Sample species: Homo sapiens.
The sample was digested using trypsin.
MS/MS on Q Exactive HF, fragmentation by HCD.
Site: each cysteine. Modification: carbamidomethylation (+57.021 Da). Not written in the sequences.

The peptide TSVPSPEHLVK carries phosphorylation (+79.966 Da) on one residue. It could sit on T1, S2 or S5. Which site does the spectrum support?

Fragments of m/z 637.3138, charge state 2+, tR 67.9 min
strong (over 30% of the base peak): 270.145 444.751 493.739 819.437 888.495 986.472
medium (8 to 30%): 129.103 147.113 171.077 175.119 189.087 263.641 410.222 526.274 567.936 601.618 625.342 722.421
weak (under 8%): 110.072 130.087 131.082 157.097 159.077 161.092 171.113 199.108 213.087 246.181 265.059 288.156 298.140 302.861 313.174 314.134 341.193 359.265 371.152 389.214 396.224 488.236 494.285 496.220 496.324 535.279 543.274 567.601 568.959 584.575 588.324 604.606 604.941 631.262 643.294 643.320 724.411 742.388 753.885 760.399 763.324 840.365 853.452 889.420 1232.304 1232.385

b(2) at 189.087, y(8)^2 at 493.739 and y(8) at 986.472: consistent with S5, not with S2. ion(s): b(2) at 189.087, y(8)^2 at 493.739 and y(8) at 986.472 | fits: S5 | does not fit: T1. The modified site is S5, giving TSVPS(ph)PEHLVK.

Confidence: secure, 99%
Fragment ions: 147.113 y(1) | 246.181 y(2) | 359.265 y(3) | 496.324 y(4) | 722.421 y(6) | 889.420 y(7) | 986.472 y(8) | 493.739 y(8)^2 | 543.274 y(9)^2 | 189.087 b(2) | 288.156 b(3) | 129.103 y(1)-H2O | 130.087 y(1)-NH3 | 396.224 y(7)-H3PO4^2 | 888.495 y(8)-H3PO4 | 444.751 y(8)-H3PO4^2 | 494.285 y(9)-H3PO4^2 | 171.077 b(2)-H2O | 270.145 b(3)-H2O | 161.092 a(2) | 588.324 parent-H3PO4^2 | 265.059 int(PS(ph)) | 110.072 immonium H